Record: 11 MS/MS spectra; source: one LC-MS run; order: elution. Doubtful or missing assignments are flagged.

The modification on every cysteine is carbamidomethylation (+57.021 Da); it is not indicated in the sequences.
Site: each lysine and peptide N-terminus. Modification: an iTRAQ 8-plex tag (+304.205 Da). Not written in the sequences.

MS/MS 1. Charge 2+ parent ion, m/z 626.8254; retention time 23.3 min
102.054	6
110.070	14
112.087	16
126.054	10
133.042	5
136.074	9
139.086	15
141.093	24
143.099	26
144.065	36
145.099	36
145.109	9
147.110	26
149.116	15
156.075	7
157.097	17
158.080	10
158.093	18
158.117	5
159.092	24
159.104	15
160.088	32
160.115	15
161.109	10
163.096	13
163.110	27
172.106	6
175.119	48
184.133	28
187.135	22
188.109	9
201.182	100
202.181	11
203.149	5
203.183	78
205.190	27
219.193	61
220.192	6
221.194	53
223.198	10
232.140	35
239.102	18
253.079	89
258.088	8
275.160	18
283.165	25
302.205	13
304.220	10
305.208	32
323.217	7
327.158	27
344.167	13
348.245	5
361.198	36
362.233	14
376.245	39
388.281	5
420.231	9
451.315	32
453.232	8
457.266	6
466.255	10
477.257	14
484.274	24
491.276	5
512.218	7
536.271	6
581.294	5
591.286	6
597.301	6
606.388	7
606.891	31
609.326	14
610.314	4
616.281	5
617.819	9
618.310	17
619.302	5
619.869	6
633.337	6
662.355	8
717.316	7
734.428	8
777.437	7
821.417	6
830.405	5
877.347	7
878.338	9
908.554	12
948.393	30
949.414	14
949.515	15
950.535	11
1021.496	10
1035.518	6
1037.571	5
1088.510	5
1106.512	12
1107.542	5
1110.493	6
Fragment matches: none made
Match: unassigned

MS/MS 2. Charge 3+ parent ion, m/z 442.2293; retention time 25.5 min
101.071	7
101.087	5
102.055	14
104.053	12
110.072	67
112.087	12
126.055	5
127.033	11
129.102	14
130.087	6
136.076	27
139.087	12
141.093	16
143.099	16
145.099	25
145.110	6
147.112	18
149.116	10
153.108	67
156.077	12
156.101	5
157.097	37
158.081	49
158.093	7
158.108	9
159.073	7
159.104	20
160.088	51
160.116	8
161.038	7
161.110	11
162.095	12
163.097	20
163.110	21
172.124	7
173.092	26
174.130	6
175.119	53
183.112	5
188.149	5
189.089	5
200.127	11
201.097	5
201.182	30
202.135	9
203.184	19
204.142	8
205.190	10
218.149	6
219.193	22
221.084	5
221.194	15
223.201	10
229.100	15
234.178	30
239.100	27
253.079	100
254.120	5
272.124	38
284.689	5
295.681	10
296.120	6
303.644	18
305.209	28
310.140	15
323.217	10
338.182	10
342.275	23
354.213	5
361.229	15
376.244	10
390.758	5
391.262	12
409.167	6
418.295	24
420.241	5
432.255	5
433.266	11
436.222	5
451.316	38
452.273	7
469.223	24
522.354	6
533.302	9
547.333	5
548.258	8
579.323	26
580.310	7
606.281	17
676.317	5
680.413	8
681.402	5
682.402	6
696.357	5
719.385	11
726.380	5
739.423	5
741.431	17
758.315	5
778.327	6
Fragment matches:
* 102.055 = immonium E
* 104.053 = immonium M
* 110.072 = immonium H
* 112.087 = immonium R-NH3
* 136.076 = immonium Y
* 158.093 = y1-NH3
* 175.119 = y1
* 303.644 = y4(2+)
* 338.182 = y2
* 418.295 = b1
* 436.222 = parent-H2O(3+)
* 469.223 = y3
* 547.333 = b2
* 606.281 = y4
* 719.385 = b4
* 778.327 = y6
Match: LEGDHMYR (medium, 65%) / something else (very low, 35%)

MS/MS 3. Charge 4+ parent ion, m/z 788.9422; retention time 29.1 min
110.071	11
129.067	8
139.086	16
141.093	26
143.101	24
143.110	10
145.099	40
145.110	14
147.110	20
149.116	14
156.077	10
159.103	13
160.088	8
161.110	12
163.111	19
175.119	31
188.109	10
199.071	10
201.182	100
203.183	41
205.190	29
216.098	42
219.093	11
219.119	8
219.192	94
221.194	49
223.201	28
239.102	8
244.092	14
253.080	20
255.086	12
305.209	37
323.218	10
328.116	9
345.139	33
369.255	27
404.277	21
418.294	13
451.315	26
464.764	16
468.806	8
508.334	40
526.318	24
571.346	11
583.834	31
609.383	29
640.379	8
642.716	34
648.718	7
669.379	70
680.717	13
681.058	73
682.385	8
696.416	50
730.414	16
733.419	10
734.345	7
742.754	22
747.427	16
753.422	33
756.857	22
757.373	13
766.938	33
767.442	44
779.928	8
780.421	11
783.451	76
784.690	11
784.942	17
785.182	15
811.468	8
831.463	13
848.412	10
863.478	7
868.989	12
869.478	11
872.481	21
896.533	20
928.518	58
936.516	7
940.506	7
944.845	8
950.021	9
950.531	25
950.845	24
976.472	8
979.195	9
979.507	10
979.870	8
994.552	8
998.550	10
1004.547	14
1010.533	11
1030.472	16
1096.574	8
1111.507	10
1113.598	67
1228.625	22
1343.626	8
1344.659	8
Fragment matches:
* 175.119 = y1
* 305.209 = tag ion
* 369.255 = b1(2+)
* 464.764 = y8(2+)
* 468.806 = b3(2+)
* 526.318 = b4(2+)
* 571.346 = b7(3+)
* 583.834 = b5(2+)
* 640.379 = b6(2+)
* 642.716 = b9(3+)
* 730.414 = y6
* 784.690 = parent-NH3(4+)
* 784.942 = parent-NH3(4+) iso1
* 831.463 = y7
* 928.518 = y8
* 1096.574 = y10-NH3
* 1113.598 = y10
Match: KAQDDLKVDNGQPTTNIQVR (fairly high, 90%)
Mods: only the fixed ones
Elemental formula: C114[13C]21H230N39[15N]3O43

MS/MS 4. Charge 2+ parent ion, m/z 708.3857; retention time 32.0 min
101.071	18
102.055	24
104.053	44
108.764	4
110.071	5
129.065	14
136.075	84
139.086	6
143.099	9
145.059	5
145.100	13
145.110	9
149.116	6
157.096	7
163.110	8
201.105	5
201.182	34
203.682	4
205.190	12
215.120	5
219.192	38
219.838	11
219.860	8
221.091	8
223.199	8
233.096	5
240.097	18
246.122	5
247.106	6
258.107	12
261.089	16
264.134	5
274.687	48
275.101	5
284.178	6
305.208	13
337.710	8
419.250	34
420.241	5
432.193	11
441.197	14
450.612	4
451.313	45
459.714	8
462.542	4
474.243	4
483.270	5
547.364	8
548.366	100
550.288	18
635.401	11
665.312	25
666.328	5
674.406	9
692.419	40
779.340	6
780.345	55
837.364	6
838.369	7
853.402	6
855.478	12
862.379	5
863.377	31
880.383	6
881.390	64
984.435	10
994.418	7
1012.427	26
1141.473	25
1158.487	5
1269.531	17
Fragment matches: none made
Match: unknown

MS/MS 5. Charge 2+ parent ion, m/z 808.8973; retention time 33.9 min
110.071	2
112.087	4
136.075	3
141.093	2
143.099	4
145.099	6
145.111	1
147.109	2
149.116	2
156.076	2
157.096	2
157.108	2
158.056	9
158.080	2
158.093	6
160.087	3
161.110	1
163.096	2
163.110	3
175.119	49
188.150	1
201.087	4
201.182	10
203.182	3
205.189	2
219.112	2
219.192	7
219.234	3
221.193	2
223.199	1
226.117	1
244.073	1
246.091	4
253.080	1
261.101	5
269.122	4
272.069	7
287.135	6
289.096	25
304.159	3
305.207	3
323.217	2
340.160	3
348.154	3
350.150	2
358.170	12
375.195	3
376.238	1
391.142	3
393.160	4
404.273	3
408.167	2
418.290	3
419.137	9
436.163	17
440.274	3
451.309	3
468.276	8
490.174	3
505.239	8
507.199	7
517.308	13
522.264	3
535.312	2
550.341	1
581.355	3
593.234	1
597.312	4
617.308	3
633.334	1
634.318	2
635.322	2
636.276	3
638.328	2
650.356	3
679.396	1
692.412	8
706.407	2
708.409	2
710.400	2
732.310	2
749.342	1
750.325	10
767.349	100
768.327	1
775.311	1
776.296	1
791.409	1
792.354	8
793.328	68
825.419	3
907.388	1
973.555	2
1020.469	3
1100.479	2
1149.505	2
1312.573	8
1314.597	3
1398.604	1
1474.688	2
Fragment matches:
* 112.087 = immonium R-NH3
* 136.075 = immonium Y
* 157.108 = y1-H2O
* 158.093 = y1-NH3
* 175.119 = y1
* 440.274 = a1
* 468.276 = b1
* 517.308 = y5
* 597.312 = b2
* 710.400 = b3
* 792.354 = y7
* 825.419 = b4
* 907.388 = y8
* 1020.469 = y9
* 1100.479 = b6
* 1149.505 = y10
Match: YELDCDGTLAR (medium, 80%) / something else (very low, 20%)

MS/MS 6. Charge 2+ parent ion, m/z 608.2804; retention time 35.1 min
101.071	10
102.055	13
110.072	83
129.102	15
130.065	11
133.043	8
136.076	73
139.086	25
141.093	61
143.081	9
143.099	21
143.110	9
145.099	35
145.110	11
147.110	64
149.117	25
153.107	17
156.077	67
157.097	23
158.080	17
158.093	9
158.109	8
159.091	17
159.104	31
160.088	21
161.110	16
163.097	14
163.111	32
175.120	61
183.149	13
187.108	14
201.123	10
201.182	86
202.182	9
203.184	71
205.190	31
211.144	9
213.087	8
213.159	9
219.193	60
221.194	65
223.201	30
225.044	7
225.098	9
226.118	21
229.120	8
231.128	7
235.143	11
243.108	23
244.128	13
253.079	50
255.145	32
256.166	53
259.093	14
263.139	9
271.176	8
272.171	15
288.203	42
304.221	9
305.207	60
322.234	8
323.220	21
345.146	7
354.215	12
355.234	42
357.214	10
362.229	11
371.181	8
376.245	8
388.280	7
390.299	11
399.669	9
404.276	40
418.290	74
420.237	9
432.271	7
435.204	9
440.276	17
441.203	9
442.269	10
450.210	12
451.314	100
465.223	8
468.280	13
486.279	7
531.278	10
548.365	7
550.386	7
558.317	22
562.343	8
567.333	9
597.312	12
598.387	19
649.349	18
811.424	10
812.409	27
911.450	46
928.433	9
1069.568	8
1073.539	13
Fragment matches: none made
Match: no peptide assigned

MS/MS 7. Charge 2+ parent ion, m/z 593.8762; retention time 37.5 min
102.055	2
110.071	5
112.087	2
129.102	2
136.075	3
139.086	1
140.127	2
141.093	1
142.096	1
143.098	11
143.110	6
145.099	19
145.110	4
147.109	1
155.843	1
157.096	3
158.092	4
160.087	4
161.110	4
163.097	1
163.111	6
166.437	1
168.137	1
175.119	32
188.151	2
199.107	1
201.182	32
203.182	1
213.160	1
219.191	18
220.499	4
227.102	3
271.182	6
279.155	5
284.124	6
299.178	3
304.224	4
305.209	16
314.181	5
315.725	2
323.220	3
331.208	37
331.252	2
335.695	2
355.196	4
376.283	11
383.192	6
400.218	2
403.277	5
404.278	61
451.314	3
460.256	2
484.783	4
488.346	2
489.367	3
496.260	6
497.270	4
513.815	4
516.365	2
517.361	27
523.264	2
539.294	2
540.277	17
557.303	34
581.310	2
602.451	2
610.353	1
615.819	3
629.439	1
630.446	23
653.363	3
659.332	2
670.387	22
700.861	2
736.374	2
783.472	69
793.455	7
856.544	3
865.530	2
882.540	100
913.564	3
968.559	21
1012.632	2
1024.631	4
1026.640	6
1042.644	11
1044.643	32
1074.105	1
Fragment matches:
* 102.055 = immonium E
* 112.087 = immonium R-NH3
* 129.102 = int GV-CO
* 157.096 = int GV
* 158.092 = y1-NH3
* 175.119 = y1
* 199.107 = int PE-CO
* 227.102 = int PE
* 279.155 = y5(2+)
* 284.124 = int PEG
* 305.209 = tag ion
* 314.181 = y3-NH3
* 331.208 = y3
* 335.695 = y6(2+)
* 376.283 = a1
* 383.192 = int PEGV
* 404.278 = b1
* 460.256 = y4
* 489.367 = a2
* 517.361 = b2
* 539.294 = y5-H2O
* 540.277 = y5-NH3
* 557.303 = y5
* 602.451 = a3
* 630.446 = b3
* 653.363 = y6-NH3
* 670.387 = y6
* 783.472 = y7
* 856.544 = b5
* 913.564 = b6
* 1012.632 = b7
Match: VILPEGVR (fairly high, 90%)
Mods: only the fixed ones
Elemental formula: C47[13C]7H95N14[15N]O14

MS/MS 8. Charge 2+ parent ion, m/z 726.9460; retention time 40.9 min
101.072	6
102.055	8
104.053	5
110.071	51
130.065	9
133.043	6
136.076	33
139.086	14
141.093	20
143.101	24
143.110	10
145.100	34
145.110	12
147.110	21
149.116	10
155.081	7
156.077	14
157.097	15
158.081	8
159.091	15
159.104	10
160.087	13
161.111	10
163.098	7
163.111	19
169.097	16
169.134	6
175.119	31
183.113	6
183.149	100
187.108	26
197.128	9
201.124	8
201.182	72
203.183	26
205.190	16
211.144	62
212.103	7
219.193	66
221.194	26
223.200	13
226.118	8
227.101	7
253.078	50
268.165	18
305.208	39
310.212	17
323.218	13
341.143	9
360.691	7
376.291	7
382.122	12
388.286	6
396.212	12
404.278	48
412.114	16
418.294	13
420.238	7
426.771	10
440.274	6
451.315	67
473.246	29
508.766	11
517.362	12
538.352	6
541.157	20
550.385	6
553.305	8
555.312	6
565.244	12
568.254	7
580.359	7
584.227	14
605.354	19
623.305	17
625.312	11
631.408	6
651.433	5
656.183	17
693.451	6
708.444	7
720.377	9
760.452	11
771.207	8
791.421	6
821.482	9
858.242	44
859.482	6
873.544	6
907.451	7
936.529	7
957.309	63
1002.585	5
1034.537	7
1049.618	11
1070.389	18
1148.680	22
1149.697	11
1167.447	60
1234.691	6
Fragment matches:
* 102.055 = immonium E
* 376.291 = a1
* 404.278 = b1
* 451.315 = y1
* 517.362 = b2
* 580.359 = y2
* 631.408 = b3
* 693.451 = y3
* 760.452 = b4
* 873.544 = b5
* 936.529 = y5
* 1002.585 = b6
* 1049.618 = y6
Match: VLNELEK (low, 60%) / something else (low, 40%)

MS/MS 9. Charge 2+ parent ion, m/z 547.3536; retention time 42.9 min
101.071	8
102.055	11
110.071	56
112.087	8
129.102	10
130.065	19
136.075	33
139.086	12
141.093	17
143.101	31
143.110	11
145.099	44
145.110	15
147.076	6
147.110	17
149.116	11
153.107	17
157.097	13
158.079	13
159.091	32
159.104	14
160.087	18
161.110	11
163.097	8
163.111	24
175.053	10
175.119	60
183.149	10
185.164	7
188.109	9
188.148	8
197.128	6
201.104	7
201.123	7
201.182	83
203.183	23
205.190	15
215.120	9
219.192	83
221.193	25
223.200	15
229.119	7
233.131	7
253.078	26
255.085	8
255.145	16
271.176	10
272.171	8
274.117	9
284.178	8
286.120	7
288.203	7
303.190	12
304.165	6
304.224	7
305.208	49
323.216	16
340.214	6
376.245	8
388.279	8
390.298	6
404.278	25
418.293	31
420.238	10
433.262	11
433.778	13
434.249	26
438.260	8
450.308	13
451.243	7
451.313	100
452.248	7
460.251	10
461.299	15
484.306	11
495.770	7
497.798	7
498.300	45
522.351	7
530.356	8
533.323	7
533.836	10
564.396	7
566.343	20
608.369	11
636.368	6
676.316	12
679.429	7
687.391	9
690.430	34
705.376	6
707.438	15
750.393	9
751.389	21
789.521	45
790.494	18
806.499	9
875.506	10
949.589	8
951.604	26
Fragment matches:
* 112.087 = immonium R-NH3
* 175.119 = y1
* 271.176 = y2-NH3
* 288.203 = y2
* 404.278 = b1
* 461.299 = b2
* 608.369 = b3
* 690.430 = y6
* 707.438 = b4
* 806.499 = b5
Match: VGFVVIR (medium, 75%) / something else (very low, 25%)

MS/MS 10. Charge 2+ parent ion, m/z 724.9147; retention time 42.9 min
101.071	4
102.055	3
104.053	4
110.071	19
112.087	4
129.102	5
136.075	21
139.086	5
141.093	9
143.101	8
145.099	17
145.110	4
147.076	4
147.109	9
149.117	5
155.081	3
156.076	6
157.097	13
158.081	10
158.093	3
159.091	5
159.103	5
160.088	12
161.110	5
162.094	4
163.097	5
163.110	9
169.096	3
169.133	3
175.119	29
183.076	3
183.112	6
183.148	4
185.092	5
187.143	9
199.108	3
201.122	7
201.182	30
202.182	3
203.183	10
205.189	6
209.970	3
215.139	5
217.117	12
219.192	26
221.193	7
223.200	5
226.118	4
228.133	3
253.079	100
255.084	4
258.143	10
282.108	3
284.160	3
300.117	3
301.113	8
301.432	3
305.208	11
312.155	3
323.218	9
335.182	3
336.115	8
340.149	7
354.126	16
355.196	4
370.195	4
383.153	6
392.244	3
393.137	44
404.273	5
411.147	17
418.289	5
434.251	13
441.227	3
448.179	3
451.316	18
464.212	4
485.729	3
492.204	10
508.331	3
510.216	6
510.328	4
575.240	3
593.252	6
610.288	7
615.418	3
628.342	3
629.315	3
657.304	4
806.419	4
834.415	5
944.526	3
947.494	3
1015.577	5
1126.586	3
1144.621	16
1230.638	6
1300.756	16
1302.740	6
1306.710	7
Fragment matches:
* 102.055 = immonium E
* 112.087 = immonium R-NH3
* 158.093 = y1-NH3
* 175.119 = y1
* 434.251 = b1
* 615.418 = y5
* 806.419 = a5
* 834.415 = b5
* 947.494 = b6
* 1015.577 = y9
Match: EAEAELITLR (low, 60%) / something else (low, 40%)

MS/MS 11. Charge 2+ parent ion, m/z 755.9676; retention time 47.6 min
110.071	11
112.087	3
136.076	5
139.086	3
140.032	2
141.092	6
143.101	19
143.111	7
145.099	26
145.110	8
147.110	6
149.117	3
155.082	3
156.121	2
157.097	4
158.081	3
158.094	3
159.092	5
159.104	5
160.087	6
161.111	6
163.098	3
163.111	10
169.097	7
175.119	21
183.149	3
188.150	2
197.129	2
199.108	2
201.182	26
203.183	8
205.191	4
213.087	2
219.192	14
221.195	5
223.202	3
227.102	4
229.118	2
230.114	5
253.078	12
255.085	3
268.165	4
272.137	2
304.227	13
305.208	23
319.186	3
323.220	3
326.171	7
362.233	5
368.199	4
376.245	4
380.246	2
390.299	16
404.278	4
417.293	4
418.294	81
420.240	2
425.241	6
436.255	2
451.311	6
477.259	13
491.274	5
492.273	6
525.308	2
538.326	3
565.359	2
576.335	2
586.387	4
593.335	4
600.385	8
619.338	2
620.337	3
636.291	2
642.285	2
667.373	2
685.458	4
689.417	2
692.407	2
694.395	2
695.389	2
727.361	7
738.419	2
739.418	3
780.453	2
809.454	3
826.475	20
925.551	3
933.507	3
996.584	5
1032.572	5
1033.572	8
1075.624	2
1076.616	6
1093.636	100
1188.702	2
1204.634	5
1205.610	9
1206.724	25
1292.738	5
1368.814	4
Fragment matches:
* 112.087 = immonium R-NH3
* 158.094 = y1-NH3
* 175.119 = y1
* 268.165 = int PAV
* 272.137 = y2-NH3
* 326.171 = int VPE
* 390.299 = a1
* 418.294 = b1
* 425.241 = int VPEV
* 538.326 = y10-H2O(2+)
* 586.387 = b3
* 600.385 = y5
* 685.458 = b4
* 809.454 = y7-NH3
* 826.475 = y7
* 925.551 = y8
* 996.584 = y9
* 1075.624 = y10-H2O
* 1076.616 = y10-NH3
* 1093.636 = y10
Match: LPAVPEVVLNR (medium, 80%) / something else (very low, 20%)

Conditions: The sample was taken from Penaeus vannamei. Experimental condition: material: hepatopancreas; treatment: white spot syndrome virus infection; time: 12 h post infection. Digestion: trypsin. Acquisition instrument: Q Exactive HF.